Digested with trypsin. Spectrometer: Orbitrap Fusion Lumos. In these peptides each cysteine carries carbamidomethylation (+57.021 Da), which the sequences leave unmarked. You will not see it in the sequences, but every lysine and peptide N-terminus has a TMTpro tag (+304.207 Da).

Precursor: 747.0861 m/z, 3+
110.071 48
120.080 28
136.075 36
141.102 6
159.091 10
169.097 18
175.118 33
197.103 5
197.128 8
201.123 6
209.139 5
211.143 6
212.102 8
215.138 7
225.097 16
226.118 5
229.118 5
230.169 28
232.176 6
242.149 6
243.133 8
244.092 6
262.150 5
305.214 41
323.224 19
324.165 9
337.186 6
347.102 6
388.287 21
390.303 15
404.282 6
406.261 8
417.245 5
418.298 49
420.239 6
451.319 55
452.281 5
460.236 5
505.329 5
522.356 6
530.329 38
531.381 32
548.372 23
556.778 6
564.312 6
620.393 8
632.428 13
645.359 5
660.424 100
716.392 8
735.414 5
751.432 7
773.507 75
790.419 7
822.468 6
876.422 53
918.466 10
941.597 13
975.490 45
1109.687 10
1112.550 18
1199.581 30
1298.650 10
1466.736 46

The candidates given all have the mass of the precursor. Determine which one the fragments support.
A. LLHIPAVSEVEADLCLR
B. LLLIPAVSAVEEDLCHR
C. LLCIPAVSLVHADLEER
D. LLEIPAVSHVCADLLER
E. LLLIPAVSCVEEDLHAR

Choice D, LLEIPAVSHVCADLLER. b and y ions matched: 5 for A, 3 for B, 3 for C, 18 for D and 3 for E.

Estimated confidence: 0.99
Peaks accounted for: 110.071 (Imm-H), 141.102 (internal PA-CO), 169.097 (internal PA), 175.118 (y1), 197.103 (internal SH-CO), 201.123 (internal DL-CO), 211.143 (internal IP), 215.138 (internal LE-CO), 225.097 (internal SH), 229.118 (internal DL), 243.133 (internal LE), 305.214 (whole tag), 324.165 (internal VSH), 347.102 (internal CAD), 390.303 (a1), 417.245 (y3), 418.298 (b1), 530.329 (y4), 531.381 (b2), 556.778 (y9++), 632.428 (a3), 645.359 (y5), 660.424 (b3), 716.392 (y6), 773.507 (b4), 790.419 (y14++), 876.422 (y7), 941.597 (b6), 975.490 (y8), 1109.687 (b8-H2O), 1112.550 (y9), 1199.581 (y10), 1298.650 (y11), 1466.736 (y13)